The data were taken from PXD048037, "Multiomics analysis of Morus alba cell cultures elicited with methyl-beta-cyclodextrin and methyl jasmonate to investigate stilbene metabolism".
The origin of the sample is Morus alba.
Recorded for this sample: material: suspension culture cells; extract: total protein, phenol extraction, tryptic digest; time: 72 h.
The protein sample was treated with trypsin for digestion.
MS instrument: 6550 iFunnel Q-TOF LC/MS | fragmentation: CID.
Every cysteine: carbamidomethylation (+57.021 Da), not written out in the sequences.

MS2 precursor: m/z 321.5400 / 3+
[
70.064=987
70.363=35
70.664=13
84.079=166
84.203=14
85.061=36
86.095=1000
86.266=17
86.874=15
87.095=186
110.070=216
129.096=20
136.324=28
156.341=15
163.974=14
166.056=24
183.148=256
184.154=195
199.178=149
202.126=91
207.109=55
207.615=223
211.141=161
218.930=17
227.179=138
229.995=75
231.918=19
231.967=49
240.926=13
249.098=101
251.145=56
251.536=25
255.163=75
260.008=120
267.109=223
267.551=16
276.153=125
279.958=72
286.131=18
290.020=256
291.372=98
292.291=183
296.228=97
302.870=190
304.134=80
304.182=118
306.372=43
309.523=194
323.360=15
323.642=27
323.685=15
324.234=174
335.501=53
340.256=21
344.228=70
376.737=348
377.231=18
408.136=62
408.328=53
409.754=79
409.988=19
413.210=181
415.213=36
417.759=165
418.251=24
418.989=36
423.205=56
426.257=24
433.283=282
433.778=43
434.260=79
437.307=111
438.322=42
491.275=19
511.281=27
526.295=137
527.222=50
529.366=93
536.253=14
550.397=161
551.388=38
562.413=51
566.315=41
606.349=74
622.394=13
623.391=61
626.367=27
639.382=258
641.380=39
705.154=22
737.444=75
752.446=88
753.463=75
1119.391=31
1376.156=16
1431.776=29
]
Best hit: PLILIHEK (prob. 95%)
Mods: none
Molecular formula: C46H79N11O11
Theoretical neutral mass: 961.5961 Da
Error: +2.2 ppm
Matched intensity: 52%
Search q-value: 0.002
Order not shown by the fragments: E7-K8
Interpreted peaks: 276.153 y2, 413.210 y3, 207.109 y3^2, 526.295 y4, 639.382 y5, 376.737 y6^2, 433.283 y7^2, 211.141 b2, 324.234 b3, 437.307 b4, 550.397 b5, 344.228 b6^2, 183.148 a2, 296.228 a3, 249.098 internal-HE-H2O, 267.109 internal-HE, 340.256 internal-LIL, 70.064 immonium P, 84.079 immonium K-NH3, 86.095 immonium L/I, 110.070 immonium H